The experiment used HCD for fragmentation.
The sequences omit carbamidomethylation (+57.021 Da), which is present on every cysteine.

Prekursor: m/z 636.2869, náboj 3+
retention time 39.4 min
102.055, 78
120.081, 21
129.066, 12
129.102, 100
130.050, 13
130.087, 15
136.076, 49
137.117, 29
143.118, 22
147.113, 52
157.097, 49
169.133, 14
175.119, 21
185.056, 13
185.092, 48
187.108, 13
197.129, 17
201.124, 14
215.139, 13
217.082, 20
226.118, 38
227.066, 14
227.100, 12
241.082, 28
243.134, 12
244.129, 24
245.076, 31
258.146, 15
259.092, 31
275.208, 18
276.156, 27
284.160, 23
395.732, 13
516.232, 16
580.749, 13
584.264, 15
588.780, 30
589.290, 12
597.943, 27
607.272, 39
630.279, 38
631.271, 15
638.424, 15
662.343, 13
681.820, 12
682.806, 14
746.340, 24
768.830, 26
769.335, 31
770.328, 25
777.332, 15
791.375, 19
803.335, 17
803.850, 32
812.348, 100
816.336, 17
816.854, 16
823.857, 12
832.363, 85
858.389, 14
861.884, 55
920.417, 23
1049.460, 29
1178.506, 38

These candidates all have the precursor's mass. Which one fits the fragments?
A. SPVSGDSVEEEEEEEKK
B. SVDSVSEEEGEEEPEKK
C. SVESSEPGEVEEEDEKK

Option A. Matched b and y ion counts: 15 for A, 3 for B and 3 for C.

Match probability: 0.99
Assigned peaks: 102.055 E immonium; 129.102 y1-H2O; 130.087 y1-NH3; 147.113 y1; 157.097 a2; 185.092 b2; 226.118 int(VSG-H2O); 244.129 int(VSG); 258.146 y4-H2O^2; 275.208 y2; 284.160 b3; 516.232 y8-H2O^2; 580.749 y9-H2O^2; 607.272 y16^3; 630.279 b7; 662.343 y5; 682.806 y11^2; 768.830 y13^2; 769.335 y13^2 13C; 791.375 y6; 803.335 y14-H2O^2; 812.348 y14^2; 858.389 b9; 861.884 y15^2; 920.417 y7; 1049.460 y8; 1178.506 y9